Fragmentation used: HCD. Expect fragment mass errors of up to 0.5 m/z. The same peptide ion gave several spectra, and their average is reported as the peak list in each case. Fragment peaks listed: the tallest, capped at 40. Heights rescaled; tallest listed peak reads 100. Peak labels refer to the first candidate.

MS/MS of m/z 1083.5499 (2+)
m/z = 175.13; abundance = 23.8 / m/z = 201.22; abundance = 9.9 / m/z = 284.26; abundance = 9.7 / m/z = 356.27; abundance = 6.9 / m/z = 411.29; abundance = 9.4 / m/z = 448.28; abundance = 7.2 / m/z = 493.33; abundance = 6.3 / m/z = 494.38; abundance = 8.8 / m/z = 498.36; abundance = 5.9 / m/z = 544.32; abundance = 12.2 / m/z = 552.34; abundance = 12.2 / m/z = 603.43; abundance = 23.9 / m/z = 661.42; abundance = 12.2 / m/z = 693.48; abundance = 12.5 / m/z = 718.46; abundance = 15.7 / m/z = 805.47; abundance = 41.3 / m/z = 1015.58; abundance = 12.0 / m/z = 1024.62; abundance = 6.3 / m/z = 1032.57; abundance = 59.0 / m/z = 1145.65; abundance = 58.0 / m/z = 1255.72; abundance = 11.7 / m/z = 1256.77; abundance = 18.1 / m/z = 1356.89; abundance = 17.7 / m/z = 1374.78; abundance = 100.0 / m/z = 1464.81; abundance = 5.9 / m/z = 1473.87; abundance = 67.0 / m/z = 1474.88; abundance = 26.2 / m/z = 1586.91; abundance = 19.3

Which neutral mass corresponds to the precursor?
The neutral mass is 2165.085 Da, from (m/z − 1.00728) × 2.

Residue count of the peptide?
Residue count: 19.

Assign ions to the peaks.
{"175.13": "y1 +R", "603.43": "y5", "718.46": "y6 +D", "805.47": "y7 +S", "1032.57": "y9 +NL", "1145.65": "y10 +L", "1374.78": "y12 +TQ", "1473.87": "y13 +V", "1586.91": "y14 +I", "201.22": "b2 +LS", "693.48": "b6", "356.27": "y3-NH3", "1015.58": "y9-NH3", "1255.72": "y11-H2O", "1256.77": "y11-NH3", "552.34": "a5", "1474.88": "y13 M+1"}

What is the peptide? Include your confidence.
#1 LSYSEIVTQLNLSDDDVVR	99%